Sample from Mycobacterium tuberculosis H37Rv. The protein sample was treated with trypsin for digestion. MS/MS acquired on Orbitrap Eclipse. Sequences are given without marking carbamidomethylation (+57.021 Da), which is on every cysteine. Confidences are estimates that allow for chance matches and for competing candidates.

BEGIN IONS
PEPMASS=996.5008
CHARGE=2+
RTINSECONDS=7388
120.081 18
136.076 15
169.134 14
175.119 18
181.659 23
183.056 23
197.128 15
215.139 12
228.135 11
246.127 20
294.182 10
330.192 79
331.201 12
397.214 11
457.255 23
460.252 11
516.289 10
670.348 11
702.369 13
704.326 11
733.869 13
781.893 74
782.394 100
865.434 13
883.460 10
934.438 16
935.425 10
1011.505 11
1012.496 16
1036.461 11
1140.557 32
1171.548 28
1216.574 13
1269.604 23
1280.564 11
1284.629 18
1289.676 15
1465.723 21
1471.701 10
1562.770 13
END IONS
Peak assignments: 175.119 is y1 +R; 516.289 is y4 +LNN; 702.369 is y5 +W; 865.434 is y6 +Y; 1012.496 is y7 +F; 1140.557 is y9 +GA; 1269.604 is y10 +E; 1465.723 is y12 +PV; 1562.770 is y13 +P; 781.893 is y13^2+; 215.139 is b2 +IT; 197.128 is b2-18; 294.182 is internal PPV; 120.081 is imm F; 136.076 is imm Y; 782.394 is y13^2+ 13C
Proposed peptide: ITTNPPVEGAFYWLNNR
Certainty: 99%
Modifications: none | Molecular formula: C92H134N24O26 | Calculated monoisotopic mass: 1990.9901 Da | Error: -1.5 ppm | Explained intensity: 49% | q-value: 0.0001 | From protein: L,D-transpeptidase 2 (ldtB, I6Y9J2) | Position in protein: 190-206 | Organism: Mycobacterium tuberculosis | Precursor neutral mass: 1990.987 Da